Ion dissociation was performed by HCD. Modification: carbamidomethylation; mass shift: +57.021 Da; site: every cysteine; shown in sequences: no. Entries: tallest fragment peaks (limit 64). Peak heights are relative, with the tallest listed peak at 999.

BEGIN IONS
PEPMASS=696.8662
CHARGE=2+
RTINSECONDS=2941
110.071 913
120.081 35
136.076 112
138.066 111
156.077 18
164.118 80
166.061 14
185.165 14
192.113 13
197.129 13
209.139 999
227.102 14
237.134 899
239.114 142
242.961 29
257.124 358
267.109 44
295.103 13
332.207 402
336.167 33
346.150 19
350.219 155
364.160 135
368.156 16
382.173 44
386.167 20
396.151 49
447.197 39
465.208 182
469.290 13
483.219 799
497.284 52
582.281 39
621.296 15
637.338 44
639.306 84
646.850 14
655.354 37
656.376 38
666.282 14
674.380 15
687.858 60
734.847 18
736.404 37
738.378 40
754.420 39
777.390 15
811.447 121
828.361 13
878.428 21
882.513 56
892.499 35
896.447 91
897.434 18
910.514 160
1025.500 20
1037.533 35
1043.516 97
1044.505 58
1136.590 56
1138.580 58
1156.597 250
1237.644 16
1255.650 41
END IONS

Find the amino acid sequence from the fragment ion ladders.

Given a precursor m/z of 696.8662 and a charge of 2+, the neutral mass equals 1391.718 Da.

y ions: C-terminus first, starting mass water plus a proton (19.018):
y2 257.124: +238.106 = a gap, perhaps H + T
y3 386.167: +129.043 = E
y4 483.219: +97.052 = P
y5 582.281: +99.062 = V
y6 639.306: +57.025 = G
y7 738.378: +99.072 = V
y9 896.447: +158.069 = a gap, perhaps A + S, or G + T
y10 1043.516: +147.069 = F
y11 1156.597: +113.081 = L/I
y12 1255.650: +99.053 = V
Last y -> MH+ (whole peptide): 137.08 = H

b ions, from the N-terminus, starting at a proton (1.007):
b2 237.134: +236.127 = a gap, perhaps H + V
b3 350.219: +113.085 = L/I
b4 497.284: +147.065 = F
b6 655.354: +158.070 = a gap, perhaps A + S, or G + T
b7 754.420: +99.066 = V
b8 811.447: +57.027 = G
b9 910.514: +99.067 = V

What the steps support is HVLF<gap 158.070>VGVPE<gap 238.106>; they leave the rest open. L is written for L/I.

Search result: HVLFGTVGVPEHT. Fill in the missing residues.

158.070 = GT (calculated 158.069)
238.106 = HT (calculated 238.107)
The whole peptide comes to 1391.720 Da, against 1391.718 measured.

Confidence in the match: 0.99
Fragment matches: 257.124: y2 +HT; 386.167: y3 +E; 483.219: y4 +P; 582.281: y5 +V; 639.306: y6 +G; 738.378: y7 +V; 896.447: y9 +GT; 1043.516: y10 +F; 1156.597: y11 +L; 1255.650: y12 +V; 237.134: b2 +HV; 350.219: b3 +L; 497.284: b4 +F; 655.354: b6 +GT; 754.420: b7 +V; 811.447: b8 +G; 910.514: b9 +V; 637.338: b12(2+) +PEH; 239.114: y2-H2O; 368.156: y3-H2O; 465.208: y4-H2O; 621.296: y6-H2O; 878.428: y9-H2O; 1025.500: y10-H2O; 1138.580: y11-H2O; 1237.644: y12-H2O; 332.207: b3-H2O; 736.404: b7-H2O; 892.499: b9-H2O; 209.139: a2; 469.290: a4; 882.513: a9; 687.858: precursor-H2O(2+); 197.129: int(VP); 227.102: int(PE); 267.109: int(EH); 346.150: int(PEH-H2O); 364.160: int(PEH); 110.071: imm. H; 120.081: imm. F